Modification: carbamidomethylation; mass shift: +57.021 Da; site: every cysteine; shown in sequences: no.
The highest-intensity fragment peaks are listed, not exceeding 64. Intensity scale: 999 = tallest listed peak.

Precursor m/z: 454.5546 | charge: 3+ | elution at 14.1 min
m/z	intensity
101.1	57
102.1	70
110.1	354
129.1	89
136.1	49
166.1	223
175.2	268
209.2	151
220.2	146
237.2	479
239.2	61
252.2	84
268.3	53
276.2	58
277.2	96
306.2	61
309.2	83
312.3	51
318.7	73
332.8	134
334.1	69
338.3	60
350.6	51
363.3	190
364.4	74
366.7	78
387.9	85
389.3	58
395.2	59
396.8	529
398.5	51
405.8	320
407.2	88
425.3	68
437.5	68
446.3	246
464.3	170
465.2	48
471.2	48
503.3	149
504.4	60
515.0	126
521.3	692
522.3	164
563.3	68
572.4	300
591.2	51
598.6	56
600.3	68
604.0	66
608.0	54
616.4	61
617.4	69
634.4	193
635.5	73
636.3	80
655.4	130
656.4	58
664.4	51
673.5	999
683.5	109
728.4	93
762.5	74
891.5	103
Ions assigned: y1+ = 175.2, y2+ = 276.2, y3+ = 363.3, y4+ = 464.3, y5+ = 521.3, y6+ = 634.4, y7+ = 762.5, y8+ = 891.5, y9++ = 515.0, y11++ = 608.0, y11+++ = 405.8, b3+ = 334.1, b4+ = 471.2, b5+ = 600.3, b6+ = 728.4, y5-H2O+ = 503.3, y6-H2O+ = 616.4, y6-NH3+ = 617.4, a3+ = 306.2, y8++ or y4-H2O+ = 446.3, immonium H = 110.1, y4+ 13C = 465.2, y5+ 13C = 522.3, y6+ 13C = 635.5
Best hit: M[+15.9949]SVHEQLGTSTR
Match probability: 99%
Close rivals: nothing close
Mods: oxidation on M1; Formula: C54H92N18O21S; Theoretical neutral mass: 1360.6405 Da; Matched intensity: 42%; Bonds covered: 10 of 11; Protein: GOLD domain-containing protein (TGME49_237250, S8EZI3); Position in protein: 213-224; Taxon: Toxoplasma gondii

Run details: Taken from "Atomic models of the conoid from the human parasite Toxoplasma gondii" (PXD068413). The origin of the sample is Toxoplasma gondii. The peptides come from proteins digested with trypsin. The mass spectrometer was Orbitrap Eclipse. Fragments were measured at unit resolution, so match them within 0.5 m/z.